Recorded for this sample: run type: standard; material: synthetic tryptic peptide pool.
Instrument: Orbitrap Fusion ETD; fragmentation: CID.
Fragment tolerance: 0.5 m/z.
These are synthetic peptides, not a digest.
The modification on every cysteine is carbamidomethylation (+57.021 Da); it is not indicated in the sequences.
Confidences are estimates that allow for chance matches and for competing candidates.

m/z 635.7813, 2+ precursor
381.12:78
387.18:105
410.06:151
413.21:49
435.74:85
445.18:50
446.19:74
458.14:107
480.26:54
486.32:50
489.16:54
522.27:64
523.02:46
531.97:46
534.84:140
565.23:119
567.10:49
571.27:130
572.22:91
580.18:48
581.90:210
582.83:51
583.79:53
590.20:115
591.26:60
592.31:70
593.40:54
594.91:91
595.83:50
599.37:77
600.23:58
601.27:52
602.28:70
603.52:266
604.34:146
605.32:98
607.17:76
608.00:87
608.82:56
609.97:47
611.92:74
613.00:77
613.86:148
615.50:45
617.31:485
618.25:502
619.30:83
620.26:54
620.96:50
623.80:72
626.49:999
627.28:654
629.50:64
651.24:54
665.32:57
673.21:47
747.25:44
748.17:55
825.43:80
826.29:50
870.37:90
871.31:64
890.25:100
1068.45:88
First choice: (+42.01)-CNECGKVFSK
Probability correct: 90%
Not ruled out: nothing close
Precursor error: -0.1 ppm | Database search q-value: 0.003 | Observed mass: 1269.548 Da | Order taken from the database: N2-E3, G5-K6, F8-K10
Peak labels:
381.12:78 "y3"
387.18:105 "?"
410.06:151 "?"
413.21:49 "?"
435.74:85 "?"
445.18:50 "?"
446.19:74 "b3"
458.14:107 "?"
480.26:54 "y4"
486.32:50 "?"
489.16:54 "?"
522.27:64 "?"
523.02:46 "?"
531.97:46 "?"
534.84:140 "y9 2+"
565.23:119 "?"
567.10:49 "?"
571.27:130 "?"
572.22:91 "?"
580.18:48 "?"
581.90:210 "?"
582.83:51 "?"
583.79:53 "?"
590.20:115 "?"
591.26:60 "?"
592.31:70 "?"
593.40:54 "?"
594.91:91 "?"
595.83:50 "?"
599.37:77 "?"
600.23:58 "?"
601.27:52 "?"
602.28:70 "?"
603.52:266 "?"
604.34:146 "?"
605.32:98 "?"
607.17:76 "?"
608.00:87 "?"
608.82:56 "?"
609.97:47 "?"
611.92:74 "?"
613.00:77 "?"
613.86:148 "?"
615.50:45 "?"
617.31:485 "?"
618.25:502 "?"
619.30:83 "?"
620.26:54 "?"
620.96:50 "?"
623.80:72 "?"
626.49:999 "precursor-H2O 2+"
627.28:654 "?"
629.50:64 "?"
651.24:54 "?"
665.32:57 "y6"
673.21:47 "?"
747.25:44 "?"
748.17:55 "?"
825.43:80 "y7"
826.29:50 "y7 iso1"
870.37:90 "?"
871.31:64 "?"
890.25:100 "b7"
1068.45:88 "y9"